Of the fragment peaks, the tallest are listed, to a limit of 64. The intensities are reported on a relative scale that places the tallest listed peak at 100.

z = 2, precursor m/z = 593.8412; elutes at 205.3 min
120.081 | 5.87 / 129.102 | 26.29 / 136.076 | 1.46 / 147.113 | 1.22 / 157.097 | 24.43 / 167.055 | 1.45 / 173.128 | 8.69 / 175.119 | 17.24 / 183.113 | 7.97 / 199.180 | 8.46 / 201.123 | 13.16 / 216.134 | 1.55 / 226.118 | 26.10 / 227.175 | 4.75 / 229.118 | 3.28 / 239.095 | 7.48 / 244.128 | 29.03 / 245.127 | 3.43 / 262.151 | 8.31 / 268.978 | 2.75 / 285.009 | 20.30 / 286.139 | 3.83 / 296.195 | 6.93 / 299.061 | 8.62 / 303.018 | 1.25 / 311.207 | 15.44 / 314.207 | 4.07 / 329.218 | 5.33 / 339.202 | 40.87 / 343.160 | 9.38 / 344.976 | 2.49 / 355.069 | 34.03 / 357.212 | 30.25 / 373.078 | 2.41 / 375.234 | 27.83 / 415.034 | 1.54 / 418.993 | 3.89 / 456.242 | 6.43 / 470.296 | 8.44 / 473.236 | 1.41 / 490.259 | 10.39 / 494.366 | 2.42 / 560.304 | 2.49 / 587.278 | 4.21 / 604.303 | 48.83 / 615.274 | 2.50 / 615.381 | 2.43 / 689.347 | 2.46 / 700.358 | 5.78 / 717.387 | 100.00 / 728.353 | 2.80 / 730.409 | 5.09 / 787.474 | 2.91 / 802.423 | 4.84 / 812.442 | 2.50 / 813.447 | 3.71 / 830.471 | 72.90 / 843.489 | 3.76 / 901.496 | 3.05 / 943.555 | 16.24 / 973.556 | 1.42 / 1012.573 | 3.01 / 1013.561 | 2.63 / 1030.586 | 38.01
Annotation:
717.387	y6
830.471	y7
604.303	y5
339.202	b3-H2O
1030.586	y9
357.212	b3
244.128	b2
375.234	y3
129.102	a1
226.118	b2-H2O
157.097	b1
175.119	y1
943.555	y8
201.123	int. SL
490.259	y4
343.160	int. LND
173.128	int. SL-CO
199.180	int. LL-CO
470.296	b4
262.151	y2
183.113	int. SL-H2O
296.195	int. SLL-H2O
456.242	int. LLND
700.358	y6-NH3
329.218	a3
227.175	int. LL
587.278	y5-NH3
314.207	int. SLL
813.447	y7-NH3
229.118	int. DI
1012.573	b9
1013.561	y9-NH3
812.442	b7
216.134	a2
473.236	y4-NH3
Ranking: {"[Carbamyl]-LSLLLNDISR": 0.99}
Calculated monoisotopic mass: 1185.6717 Da
Mass error: -3.3 ppm
Bond coverage: 9 of 9
From protein: Pachytene checkpoint protein 2 homolog (TRIP13, Q15645)
Measured neutral mass: 1185.668 Da
Residues whose order the peaks leave open: none

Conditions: Taxonomy: Homo sapiens. Sample details: run type: fraction series; strain: HEK293; material: cells; dose: 250 µg peptide; fraction: 01. The peptides result from digestion with trypsin. The method of fragmentation was HCD.